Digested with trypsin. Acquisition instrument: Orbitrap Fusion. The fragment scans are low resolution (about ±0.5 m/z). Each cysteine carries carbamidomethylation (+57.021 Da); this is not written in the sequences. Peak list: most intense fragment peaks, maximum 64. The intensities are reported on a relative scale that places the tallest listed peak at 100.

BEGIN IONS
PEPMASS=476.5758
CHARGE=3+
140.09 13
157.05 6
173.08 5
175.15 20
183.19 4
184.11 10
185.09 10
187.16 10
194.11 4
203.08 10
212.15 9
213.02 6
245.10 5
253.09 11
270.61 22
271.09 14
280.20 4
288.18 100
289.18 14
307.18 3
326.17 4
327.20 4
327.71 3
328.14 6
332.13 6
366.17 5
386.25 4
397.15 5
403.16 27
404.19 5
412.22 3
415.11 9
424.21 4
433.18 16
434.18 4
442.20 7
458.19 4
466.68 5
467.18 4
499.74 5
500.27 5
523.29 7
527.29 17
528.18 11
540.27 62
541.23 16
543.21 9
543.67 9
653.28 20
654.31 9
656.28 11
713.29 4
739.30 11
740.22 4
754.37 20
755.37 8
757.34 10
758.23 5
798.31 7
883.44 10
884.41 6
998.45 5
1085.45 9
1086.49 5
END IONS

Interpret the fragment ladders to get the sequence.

Given a precursor m/z of 476.5758 and a charge of 3+, the neutral mass equals 1426.706 Da.

In the y series, reading runs from the C-terminus and begins at water plus a proton (19.018):
y1 175.15: +156.13 = R
y2 288.18: +113.03 = L/I
y3 403.16: +114.98 = D
y4 540.27: +137.11 = H
y5 653.28: +113.01 = L/I
y6 754.37: +101.09 = T
y7 883.44: +129.07 = E
y8 998.45: +115.01 = D
y9 1085.45: +87.00 = S
What remains between the final y ion and the whole peptide (MH+)? 342.26 = possibly R + W

Reading, N- to C-terminus: <gap 342.26>SDETLHDLR (unresolved stretches are given as masses). Read L as L or I.

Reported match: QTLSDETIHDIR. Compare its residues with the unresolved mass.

QTL weighs 342.190, for the gap of 342.26.
Its calculated mass is 1426.705 Da, and the precursor gives 1426.706.

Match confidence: high, 99%
Assigned peaks: y1-18 (157.05) | y1 (175.15) | b2-18 (212.15) | y4(2+) (270.61) | y2 (288.18) | b3-17 (326.17) | y5(2+) (327.20) | y3-17 (386.25) | y3 (403.16) | y3 M+1 (404.19) | b4-18 (412.22) | y7(2+) (442.20) | y8(2+) (499.74) | y4-17 (523.29) | b5-18 (527.29) | y4 (540.27) | y4 M+1 (541.23) | y9(2+) (543.67) | y5 (653.28) | y5 M+1 (654.31) | b6-18 (656.28) | y6 (754.37) | y6 M+1 (755.37) | b7-18 (757.34) | b7-18 M+1 (758.23) | y7 (883.44) | y7 M+1 (884.41) | y8 (998.45) | y9 (1085.45) | y9 M+1 (1086.49)